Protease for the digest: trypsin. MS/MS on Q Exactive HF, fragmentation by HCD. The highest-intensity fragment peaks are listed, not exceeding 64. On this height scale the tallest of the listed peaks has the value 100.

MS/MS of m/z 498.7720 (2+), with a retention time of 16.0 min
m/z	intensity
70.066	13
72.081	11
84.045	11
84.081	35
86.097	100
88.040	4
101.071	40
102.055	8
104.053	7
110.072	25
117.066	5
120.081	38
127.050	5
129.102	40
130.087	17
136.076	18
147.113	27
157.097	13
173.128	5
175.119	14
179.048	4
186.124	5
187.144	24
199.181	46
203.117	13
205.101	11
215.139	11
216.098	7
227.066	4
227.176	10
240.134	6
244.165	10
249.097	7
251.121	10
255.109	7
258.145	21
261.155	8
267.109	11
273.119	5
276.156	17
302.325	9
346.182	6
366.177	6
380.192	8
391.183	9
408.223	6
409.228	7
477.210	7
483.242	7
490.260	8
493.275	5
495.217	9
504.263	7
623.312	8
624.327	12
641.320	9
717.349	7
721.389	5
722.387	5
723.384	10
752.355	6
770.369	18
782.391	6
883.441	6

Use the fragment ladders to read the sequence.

A precursor at m/z 498.7720 with charge 2+ means a neutral mass of 995.529 Da.

Reading from the C-terminal end, the y series starts at water plus a proton (19.018):
y1 147.113: +128.095 = K
y2 276.156: +129.043 = E
y3 391.183: +115.027 = D
y4 504.263: +113.080 = L/I
y5 641.320: +137.057 = H
y6 770.369: +129.049 = E
y7 883.441: +113.072 = L/I
Step from the final y ion to the whole peptide (MH+): 113.10 = L/I

With a proton (1.007) as the starting point, the b ladder from the N-terminus reads:
b2 227.176: +226.169 = a mass that would fit L/I + L/I
b4 493.275: +266.099 = a gap that fits E + H (order open)
b6 721.389: +228.114 = a gap that fits D + L/I, or E + V (order open)
The last b ion falls 257.14 short of MH+ minus water, which corresponds to a gap that fits E + K, or R + T (order open)

Result: IIEHIDEK, 995.529 Da (calculated). The ladders do not distinguish L from I.

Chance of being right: 99%
Fragment annotation: 84.045 = imm E-H2O | 84.081 = imm K-NH3 | 86.097 = imm L/I | 88.040 = imm D | 102.055 = imm E | 110.072 = imm H | 129.102 = y1-H2O+ | 130.087 = y1-NH3+ | 147.113 = y1+ | 199.181 = a2+ | 227.176 = b2+ | 258.145 = y2-H2O+ | 276.156 = y2+ | 366.177 = internal HID | 380.192 = internal IEH | 391.183 = y3+ | 490.260 = parent-NH3++ | 493.275 = b4+ | 495.217 = internal EHID | 504.263 = y4+ | 623.312 = y5-H2O+ | 641.320 = y5+ | 721.389 = b6+ | 752.355 = y6-H2O+ | 770.369 = y6+ | 883.441 = y7+
Likely interfering peptide: GSQVSQFGGK (2+), giving 261.155 = y3+ | 273.119 = b3+ | 408.223 = y4+ | 722.387 = y7+